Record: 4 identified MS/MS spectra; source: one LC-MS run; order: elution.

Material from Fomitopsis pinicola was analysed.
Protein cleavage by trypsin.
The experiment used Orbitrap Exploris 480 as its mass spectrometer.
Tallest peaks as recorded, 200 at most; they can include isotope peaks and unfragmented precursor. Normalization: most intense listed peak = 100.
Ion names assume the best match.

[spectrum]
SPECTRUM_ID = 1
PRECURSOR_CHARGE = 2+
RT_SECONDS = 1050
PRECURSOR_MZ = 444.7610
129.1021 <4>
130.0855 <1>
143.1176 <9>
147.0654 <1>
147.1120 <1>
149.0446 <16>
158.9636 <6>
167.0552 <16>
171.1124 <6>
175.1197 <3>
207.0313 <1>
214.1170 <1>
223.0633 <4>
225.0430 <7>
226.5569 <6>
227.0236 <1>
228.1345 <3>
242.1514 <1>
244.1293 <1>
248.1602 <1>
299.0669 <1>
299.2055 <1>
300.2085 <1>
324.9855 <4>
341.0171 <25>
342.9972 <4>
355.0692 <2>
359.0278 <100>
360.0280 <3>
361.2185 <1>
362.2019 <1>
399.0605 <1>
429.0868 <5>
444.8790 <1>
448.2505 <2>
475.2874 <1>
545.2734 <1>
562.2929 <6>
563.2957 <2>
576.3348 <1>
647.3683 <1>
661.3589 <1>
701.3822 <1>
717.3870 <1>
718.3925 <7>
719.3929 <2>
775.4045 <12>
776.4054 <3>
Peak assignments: y1-H2O = 129.1021, y1-NH3 = 130.0855, a2 = 143.1176, y1 = 147.1120, b2 = 171.1124, b3 = 242.1514, y2 = 248.1602, y3 = 362.2019, y4 = 475.2874, y5 = 576.3348, y6 = 647.3683, y7-NH3 = 701.3822
Proposed peptide: AVAATLNTK, 90%
Formula: C38H69N11O13; Calculated mass: 887.5076 Da

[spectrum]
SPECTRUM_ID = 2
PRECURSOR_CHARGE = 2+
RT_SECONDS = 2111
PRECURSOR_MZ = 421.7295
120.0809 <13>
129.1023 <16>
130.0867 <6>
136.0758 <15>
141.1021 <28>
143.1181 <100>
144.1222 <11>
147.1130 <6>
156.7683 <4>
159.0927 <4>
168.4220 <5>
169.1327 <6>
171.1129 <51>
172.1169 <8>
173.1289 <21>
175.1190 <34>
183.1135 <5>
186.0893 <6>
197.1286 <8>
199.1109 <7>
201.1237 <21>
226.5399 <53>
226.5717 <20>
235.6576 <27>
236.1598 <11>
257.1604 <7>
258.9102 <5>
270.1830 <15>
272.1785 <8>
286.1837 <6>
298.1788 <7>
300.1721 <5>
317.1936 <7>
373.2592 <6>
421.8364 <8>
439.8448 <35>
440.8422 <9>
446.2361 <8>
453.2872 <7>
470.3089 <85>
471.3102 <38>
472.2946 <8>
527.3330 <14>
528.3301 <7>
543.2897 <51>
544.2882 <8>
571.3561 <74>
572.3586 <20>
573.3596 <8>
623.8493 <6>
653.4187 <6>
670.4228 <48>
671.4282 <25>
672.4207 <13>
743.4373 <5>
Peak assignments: imm. W = 159.0927, y1 = 175.1190, a2 = 272.1785, b2 = 300.1721, y3 = 317.1936, y4 = 446.2361, y5 = 543.2897, y5 M+1 = 544.2882
Proposed peptide: LWPEAAR, 90%
Formula: C39H59N11O10; Calculated mass: 841.4446 Da

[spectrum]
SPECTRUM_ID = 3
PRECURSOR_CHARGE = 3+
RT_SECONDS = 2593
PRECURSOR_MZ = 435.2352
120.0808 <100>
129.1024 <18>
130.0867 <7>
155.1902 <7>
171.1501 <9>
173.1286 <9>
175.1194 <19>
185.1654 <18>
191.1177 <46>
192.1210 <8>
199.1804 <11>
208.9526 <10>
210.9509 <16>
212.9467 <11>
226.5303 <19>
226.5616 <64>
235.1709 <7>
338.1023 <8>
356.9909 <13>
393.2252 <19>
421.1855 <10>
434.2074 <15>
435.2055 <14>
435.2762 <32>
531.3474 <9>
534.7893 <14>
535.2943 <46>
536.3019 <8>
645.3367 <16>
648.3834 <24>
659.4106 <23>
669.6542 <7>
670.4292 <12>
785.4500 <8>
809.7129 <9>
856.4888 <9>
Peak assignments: imm. F = 120.0808, y1 = 175.1194, a2 = 191.1177, a2 M+1 = 192.1210, y3 = 393.2252, y10-NH3^2 = 534.7893, y5 = 535.2943, y5 M+1 = 536.3019, y6 = 648.3834, y7 = 785.4500, y8 = 856.4888
Proposed peptide: AFQTAHLAAAFR, 99%
Formula: C60H90N18O15; Calculated mass: 1302.6833 Da

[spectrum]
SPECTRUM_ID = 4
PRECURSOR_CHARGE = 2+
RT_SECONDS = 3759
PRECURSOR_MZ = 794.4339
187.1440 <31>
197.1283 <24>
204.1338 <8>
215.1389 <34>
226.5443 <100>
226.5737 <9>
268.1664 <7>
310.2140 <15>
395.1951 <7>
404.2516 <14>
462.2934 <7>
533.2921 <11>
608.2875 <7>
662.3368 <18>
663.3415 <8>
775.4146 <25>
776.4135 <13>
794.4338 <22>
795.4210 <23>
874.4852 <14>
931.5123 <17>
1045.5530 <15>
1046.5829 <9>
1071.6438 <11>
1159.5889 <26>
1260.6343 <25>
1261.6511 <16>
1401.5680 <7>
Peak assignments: a2 = 187.1440, b2-H2O = 197.1283, y2 = 204.1338, b2 = 215.1389, b3-H2O = 310.2140, y4 = 404.2516, y5 = 533.2921, y6 = 662.3368, y6 M+1 = 663.3415, y7 = 775.4146, y7 M+1 = 776.4135, precursor^2 = 794.4338, y8 = 874.4852, y9 = 931.5123, y10 = 1045.5530, y11 = 1159.5889, y12 = 1260.6343
Proposed peptide: ITLTNNGVIEESLGK, 99%
Formula: C68H118N18O25; Calculated mass: 1586.8516 Da